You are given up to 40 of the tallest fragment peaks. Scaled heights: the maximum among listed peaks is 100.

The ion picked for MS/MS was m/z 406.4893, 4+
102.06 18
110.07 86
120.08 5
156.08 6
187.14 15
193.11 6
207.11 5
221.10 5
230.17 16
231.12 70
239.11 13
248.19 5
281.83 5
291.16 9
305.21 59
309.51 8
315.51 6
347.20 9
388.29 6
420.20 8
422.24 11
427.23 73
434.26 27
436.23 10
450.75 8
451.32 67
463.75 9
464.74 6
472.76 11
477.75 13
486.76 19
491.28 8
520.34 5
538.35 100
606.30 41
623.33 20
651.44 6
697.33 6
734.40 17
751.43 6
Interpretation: EGDK[+304.2071]HTLSK[+304.2071] (confidence 99%)
Modifications: a TMTpro tag on K4 and a TMTpro tag on K9
Chemical formula: C58[13C]14H121N15[15N]4O22
Calculated mass: 1621.9285 Da
Mass error: -0.2 ppm
Intensity explained: 61%
Bonds covered: 5 of 8
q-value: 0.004
Organism: Homo sapiens
Peak annotations: 102.06: a1 | 110.07: immonium H | 221.10: HT-H2O internal | 239.11: HT internal | 291.16: b5(3+) | 305.21: intact tag | 427.23: b5-H2O(2+) | 436.23: b5(2+) | 451.32: y1 | 477.75: b6-H2O(2+) | 486.76: b6(2+) | 520.34: y2-H2O | 538.35: y2 | 651.44: y3 | 734.40: b4

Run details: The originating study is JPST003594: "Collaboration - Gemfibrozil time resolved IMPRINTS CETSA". Species sampled: Homo sapiens. Recorded for this sample: strain: PC3; fraction: 7. Digestion: trypsin. MS instrument: Q Exactive | fragmentation: HCD.